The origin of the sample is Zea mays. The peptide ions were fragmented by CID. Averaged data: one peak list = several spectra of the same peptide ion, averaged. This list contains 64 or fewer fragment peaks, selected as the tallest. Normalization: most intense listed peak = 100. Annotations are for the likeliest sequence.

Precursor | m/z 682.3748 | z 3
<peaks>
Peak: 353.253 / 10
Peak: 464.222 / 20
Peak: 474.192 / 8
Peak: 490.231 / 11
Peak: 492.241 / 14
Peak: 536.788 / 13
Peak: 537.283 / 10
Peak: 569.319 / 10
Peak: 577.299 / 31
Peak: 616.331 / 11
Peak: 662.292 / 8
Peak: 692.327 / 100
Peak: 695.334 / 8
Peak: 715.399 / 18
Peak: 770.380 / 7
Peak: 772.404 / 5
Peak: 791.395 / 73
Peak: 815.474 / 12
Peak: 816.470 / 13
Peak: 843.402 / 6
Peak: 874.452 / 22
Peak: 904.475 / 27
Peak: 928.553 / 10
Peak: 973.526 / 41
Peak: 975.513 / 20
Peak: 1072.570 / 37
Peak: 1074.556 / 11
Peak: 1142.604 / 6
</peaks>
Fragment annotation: 464.22 -> y4, 577.30 -> y5, 692.33 -> y6, 791.40 -> y7, 904.48 -> y8, 975.51 -> y9, 1072.57 -> y10, 536.79 -> y10^2, 569.32 -> b5, 874.45 -> b8, 973.53 -> b9, 537.28 -> y10^2+i
Plausible peptides:
  VLLQDFTGVPAIVDLASMR	firm, 99%
Formula: C92H153N23O27S; Intensity explained: 72%; Backbone bonds with an ion: 9 of 18; Stretches of unproven order: V1-D5, F6-G8, A16-R19